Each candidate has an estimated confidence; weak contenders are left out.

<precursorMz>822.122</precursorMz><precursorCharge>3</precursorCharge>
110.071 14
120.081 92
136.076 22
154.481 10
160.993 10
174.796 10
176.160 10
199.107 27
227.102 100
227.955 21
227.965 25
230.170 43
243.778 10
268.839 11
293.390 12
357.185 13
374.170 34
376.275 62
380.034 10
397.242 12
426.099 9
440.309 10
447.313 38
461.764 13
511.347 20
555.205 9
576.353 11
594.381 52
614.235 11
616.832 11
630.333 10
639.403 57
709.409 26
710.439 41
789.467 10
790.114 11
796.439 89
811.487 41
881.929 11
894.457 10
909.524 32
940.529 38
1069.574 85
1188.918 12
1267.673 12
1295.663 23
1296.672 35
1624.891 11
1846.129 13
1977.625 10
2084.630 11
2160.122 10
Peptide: (tmt)-PLAQATEEPEFLISDFAK(tmt)
Reliability: 0.90
Lower-ranked matches: nothing close
Mods: a TMT 6/10/11-plex tag on the N-terminus and a TMT 6/10/11-plex tag on K18
Bonds covered: 14 of 17
From protein: E1 ubiquitin-activating enzyme (Uba1, Q8T0L3)
Position in protein: 450-467
Species: Drosophila melanogaster
Measured neutral mass: 2463.344 Da
Residues the ladder does not order: P1-L2, P9-E10, F11-L12
What each peak is:
mz,ion
120.081,imm(F)
199.107,EP-CO internal
227.102,EP internal
230.170,cleaved tag
374.170,PEF internal
376.275,y1
440.309,b2
447.313,y2
511.347,b3
594.381,y3
639.403,b4
709.409,y4
710.439,b5
796.439,y5
811.487,b6
909.524,y6
940.529,b7
1069.574,b8
1267.673,a10
1295.663,b10
1296.672,b10 iso1

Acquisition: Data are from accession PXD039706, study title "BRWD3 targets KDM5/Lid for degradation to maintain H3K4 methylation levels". organism=Drosophila melanogaster. The sample: material: embryos; time: 18-24 h after egg laying; extract: anti-HA immunoprecipitation; mixed conditions: BRWD3-HA IP and Oregon-R control IP, 3 replicates each. The proteins were cleaved with trypsin. Run on Orbitrap Fusion, fragmented with HCD.